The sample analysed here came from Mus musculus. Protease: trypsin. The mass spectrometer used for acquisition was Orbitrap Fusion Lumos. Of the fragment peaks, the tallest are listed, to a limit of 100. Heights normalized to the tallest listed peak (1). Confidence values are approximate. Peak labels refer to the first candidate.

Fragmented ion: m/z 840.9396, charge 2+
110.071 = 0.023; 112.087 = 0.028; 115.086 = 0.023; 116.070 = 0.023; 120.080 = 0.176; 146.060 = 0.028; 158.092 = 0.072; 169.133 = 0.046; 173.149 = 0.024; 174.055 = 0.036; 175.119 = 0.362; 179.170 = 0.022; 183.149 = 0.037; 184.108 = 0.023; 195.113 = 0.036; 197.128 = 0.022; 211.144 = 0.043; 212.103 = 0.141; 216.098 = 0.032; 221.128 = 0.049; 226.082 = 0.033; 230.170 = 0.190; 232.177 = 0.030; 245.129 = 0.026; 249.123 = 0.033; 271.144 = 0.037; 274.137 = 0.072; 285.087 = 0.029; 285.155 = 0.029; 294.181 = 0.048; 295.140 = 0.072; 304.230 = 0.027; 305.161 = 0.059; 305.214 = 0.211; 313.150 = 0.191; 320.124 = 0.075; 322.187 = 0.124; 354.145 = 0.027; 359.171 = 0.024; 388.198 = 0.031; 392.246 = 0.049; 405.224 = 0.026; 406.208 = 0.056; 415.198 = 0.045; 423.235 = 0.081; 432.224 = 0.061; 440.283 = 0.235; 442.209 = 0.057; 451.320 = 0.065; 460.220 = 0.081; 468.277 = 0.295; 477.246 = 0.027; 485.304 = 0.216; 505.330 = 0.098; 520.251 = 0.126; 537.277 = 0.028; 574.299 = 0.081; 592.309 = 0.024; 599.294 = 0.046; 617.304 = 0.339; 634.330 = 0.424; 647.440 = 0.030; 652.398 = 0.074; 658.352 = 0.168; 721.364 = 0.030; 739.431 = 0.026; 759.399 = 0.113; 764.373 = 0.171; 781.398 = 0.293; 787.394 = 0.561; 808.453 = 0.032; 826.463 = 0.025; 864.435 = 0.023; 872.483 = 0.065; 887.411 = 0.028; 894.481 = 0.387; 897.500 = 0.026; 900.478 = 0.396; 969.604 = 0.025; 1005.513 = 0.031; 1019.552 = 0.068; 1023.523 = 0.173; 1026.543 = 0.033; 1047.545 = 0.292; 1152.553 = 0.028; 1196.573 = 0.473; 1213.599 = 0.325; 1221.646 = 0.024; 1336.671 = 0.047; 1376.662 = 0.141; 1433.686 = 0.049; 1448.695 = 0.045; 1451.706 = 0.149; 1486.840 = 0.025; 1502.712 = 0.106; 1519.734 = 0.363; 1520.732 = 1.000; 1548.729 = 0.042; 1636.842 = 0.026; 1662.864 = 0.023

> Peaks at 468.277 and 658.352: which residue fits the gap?
The gap equals 190.075 and corresponds to tryptophan (W) with oxidation to kynurenine, which has a residue mass of 190.074.

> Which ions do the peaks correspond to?
175.119	y1
322.187	y2
423.235	y3
537.277	y4
634.330	y5
781.398	y6
894.481	y7
1023.523	y8
1213.599	y9
468.277	b1
658.352	b2
787.394	b3
900.478	b4
1047.545	b5
158.092	y1-NH3
305.161	y2-NH3
405.224	y3-H2O
406.208	y3-NH3
520.251	y4-NH3
617.304	y5-NH3
764.373	y6-NH3
1005.513	y8-H2O
1196.573	y9-NH3
440.283	a1
759.399	a3
872.483	a4
1019.552	a5
184.108	internal PN-CO
212.103	internal PN
216.098	internal NT
221.128	internal TF-CO
245.129	internal FP
249.123	internal TF
295.140	internal PNT-H2O
313.150	internal PNT
320.124	internal W(+3.99)E
359.171	internal FPN
460.220	internal FPNT
112.087	immonium R-NH3
120.080	immonium F
305.214	intact tag

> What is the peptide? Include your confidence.
1. (+304.21)-YW(+3.99)EIFPNTFR	90%